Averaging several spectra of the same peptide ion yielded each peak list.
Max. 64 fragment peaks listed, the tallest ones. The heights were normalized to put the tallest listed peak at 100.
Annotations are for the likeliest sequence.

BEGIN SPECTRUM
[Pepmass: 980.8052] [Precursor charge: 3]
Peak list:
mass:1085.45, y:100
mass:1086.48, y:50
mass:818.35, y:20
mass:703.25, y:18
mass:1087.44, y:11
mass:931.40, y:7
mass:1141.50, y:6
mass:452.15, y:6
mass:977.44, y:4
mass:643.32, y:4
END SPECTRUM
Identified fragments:
* 703.25 = y7
* 818.35 = y8
* 931.40 = y9
* 977.44 = b18^2+
* 1085.45 = y11
* 1086.48 = y11 M+1
* 1141.50 = b10
Peptide: NLFYLGAYQAAIN(deam)NSDVPGLDADAAAER
Confidence: 0.20
Alternative assignments: NLFYLGAYQAAINN(deam)SDVPGLDADAAAER, 0.20; N(deam)LFYLGAYQAAINNSDVPGLDADAAAER, 0.10; NLFYLGAYQ(deam)AAINNSDVPGLDADAAAER, 0.05
The fragments leave the site open.

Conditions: Species: Zea mays. Fragmentation = HCD. Low-resolution MS/MS; allow 0.5 m/z on fragment masses.